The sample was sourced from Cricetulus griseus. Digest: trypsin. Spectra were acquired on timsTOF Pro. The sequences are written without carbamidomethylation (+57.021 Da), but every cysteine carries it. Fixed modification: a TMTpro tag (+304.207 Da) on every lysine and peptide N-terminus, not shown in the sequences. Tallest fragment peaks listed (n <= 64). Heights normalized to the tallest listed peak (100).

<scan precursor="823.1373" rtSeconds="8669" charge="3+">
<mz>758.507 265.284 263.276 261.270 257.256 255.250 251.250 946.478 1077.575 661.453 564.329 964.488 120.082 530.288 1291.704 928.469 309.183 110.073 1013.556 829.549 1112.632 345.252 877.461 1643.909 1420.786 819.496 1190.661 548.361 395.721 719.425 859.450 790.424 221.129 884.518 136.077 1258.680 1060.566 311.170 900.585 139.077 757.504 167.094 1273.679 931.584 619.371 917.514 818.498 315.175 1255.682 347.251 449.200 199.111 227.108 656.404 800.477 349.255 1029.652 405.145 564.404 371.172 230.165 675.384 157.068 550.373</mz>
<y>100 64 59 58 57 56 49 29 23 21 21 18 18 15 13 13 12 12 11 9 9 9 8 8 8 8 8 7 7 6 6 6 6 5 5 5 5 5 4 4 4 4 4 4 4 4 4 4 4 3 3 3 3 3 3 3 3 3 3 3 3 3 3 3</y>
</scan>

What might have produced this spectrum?
GTTPESSLITFEAAPPKL [99%]

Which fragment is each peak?
imm F (120.082); internal TFEA (449.200); b3 (564.329); y2 (564.404); y3 (661.453); y4 (758.507); b5 (790.424); y5 (829.549); b6-H2O (859.450); b6 (877.461); y6 (900.585); b7-H2O (946.478); b7 (964.488); b8 (1077.575); b9 (1190.661); b10-H2O (1273.679); b10 (1291.704)
Likely also present: TLHVEEVVPSVIEPSFGLGR [z=3] - b3 (656.404); b5 (884.518); b6 (1013.556); b7 (1112.632); y12 (1258.680)